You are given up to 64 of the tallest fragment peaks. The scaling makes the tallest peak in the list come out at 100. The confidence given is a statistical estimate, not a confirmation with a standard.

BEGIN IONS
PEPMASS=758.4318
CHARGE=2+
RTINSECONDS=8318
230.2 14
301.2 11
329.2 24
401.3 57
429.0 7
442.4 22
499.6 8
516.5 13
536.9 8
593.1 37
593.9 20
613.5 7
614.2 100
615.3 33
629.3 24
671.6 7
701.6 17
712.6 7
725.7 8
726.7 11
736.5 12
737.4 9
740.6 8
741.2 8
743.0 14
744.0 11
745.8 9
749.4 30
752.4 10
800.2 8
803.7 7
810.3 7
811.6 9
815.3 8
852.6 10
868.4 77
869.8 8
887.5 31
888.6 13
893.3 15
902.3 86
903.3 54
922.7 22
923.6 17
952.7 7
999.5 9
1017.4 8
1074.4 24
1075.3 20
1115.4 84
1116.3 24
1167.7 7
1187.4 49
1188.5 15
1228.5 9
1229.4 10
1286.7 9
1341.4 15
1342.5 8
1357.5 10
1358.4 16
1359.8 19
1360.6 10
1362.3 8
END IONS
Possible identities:
* (+229.16)-VLGDSGELDILR [very strong]
Modified residues: a TMT 6/10/11-plex tag on the N-terminus; Chemical formula: C63[13C]4H115N16[15N]O22; Theoretical neutral mass: 1514.8507 Da; Share of listed intensity explained: 55%; Bond coverage: 8 of 11; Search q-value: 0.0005; Stretches of unproven order: G6-E7, L8-D9, L11-R12
Marked peaks: a1 at 301.2, b1 at 329.2, y3 at 401.3, b4 at 614.2, b4 iso1 at 615.3, y5 at 629.3, parent-H2O++ at 749.4, y7 at 815.3, b7 at 887.5, b7 iso1 at 888.6, y8 at 902.3, y8 iso1 at 903.3, y9 at 1017.4, y10 at 1074.4, y10 iso1 at 1075.3, b9 at 1115.4, b9 iso1 at 1116.3, y11 at 1187.4, y11 iso1 at 1188.5, b10 at 1228.5

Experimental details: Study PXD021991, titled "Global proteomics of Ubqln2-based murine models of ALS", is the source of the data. The study's record names Homo sapiens and Mus musculus. Protein cleavage by trypsin. Fragmentation by CID. Fragments were measured at unit resolution, so match them within 0.5 m/z.